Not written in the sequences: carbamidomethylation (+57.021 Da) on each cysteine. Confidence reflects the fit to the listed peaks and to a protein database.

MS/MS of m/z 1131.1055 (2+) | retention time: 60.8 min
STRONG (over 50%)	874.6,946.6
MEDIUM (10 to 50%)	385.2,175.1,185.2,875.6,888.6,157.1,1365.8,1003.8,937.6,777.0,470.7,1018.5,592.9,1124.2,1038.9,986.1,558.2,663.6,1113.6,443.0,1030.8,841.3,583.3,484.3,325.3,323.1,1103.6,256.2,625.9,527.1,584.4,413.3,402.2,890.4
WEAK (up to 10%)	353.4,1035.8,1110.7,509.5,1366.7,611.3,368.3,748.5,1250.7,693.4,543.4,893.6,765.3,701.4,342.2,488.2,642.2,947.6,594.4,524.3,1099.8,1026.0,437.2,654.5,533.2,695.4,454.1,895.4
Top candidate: ALANPGSVADDFTKPGHVVPLR (prob. 99%)
Intensity explained: 49%
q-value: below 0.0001
Source protein: Riboflavin biosynthesis protein RibBA (ribAB, I7GAE8)
Location: 111-132
Species: Mycolicibacterium smegmatis
Neutral mass: 2260.196 Da
Order not shown by the fragments: A1-L2, P5-G6, V8-D10, T13-K14, P15-V18, P20-L21
Matched peaks: 157.1 a2 or y1-H2O; 175.1 y1; 185.2 b2; 256.2 b3; 342.2 a4; 385.2 y3; 484.3 y4; 524.3 b6; 583.3 y5 or a7; 594.4 b7-NH3; 611.3 b7; 625.9 y11++; 693.4 b8-NH3; 874.6 y8; 875.6 y8 isotope; 946.6 y18++; 1003.8 y19++; 1103.6 y10; 1250.7 y11; 1365.8 y12; 1366.7 y12 isotope

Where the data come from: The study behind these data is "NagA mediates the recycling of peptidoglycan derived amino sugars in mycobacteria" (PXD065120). The sample under study is from Mycolicibacterium smegmatis. The sample: material: whole cells; medium: Middlebrook 7H9; time: mid-exponential phase (OD600 0.8); genotype: nagA deletion mutant. Protease used: trypsin. MS/MS acquired on Orbitrap Fusion. Expect fragment mass errors of up to 0.5 m/z.